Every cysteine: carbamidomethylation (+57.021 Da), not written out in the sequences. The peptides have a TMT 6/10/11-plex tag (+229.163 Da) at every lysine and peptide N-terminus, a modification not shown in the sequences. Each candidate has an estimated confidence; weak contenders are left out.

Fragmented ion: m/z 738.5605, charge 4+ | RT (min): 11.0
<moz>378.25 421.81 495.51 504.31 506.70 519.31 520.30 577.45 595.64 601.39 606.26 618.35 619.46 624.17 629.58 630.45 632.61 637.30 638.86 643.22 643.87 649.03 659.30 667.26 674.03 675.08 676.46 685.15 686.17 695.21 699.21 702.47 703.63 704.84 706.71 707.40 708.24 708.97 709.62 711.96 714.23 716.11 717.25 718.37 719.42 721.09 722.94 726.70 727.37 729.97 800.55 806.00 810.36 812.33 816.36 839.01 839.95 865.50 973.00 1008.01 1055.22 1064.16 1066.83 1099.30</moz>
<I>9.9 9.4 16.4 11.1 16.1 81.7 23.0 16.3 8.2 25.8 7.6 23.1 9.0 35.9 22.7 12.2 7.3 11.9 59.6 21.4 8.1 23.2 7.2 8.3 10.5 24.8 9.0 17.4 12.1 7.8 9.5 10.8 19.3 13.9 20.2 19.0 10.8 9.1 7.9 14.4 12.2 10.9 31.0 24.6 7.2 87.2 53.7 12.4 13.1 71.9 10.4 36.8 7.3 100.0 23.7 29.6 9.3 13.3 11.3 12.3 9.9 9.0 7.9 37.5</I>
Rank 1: SSDVHSSGSSDAHMDASGPSDSDM(+15.99)PSR
Estimated confidence: 99%
Not ruled out: nothing close
PTMs: oxidation on M24 | Calculated mass: 2950.2144 Da | Share of listed intensity explained: 19% | Species: Homo sapiens | Neutral mass: 2950.213 Da | Order not shown by the fragments: S1-D3, S7-D11, H13-D15, A16-G18, P19-R27
Explained peaks: 839.01 (y16++), 1099.30 (y22++), 519.31 (b3+), 618.35 (b4+), 378.25 (b5++), 421.81 (b6++), 674.03 (b12++), 865.50 (b15++), 973.00 (b18++), 520.30 (b3+ iso1), 619.46 (b4+ iso1)

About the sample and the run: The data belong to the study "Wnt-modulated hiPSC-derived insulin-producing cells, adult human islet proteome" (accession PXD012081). Taxonomy: Homo sapiens. Sample details: run type: fraction series; material: hiPSC-derived pancreatic endocrine cells and adult pancreatic islets (mixed in TMT pool); extract: basic pH reversed-phase peptide fraction. Proteins were proteolysed with trypsin. Spectra were recorded on Orbitrap Fusion using CID fragmentation. The fragment scans are low resolution (about ±0.5 m/z).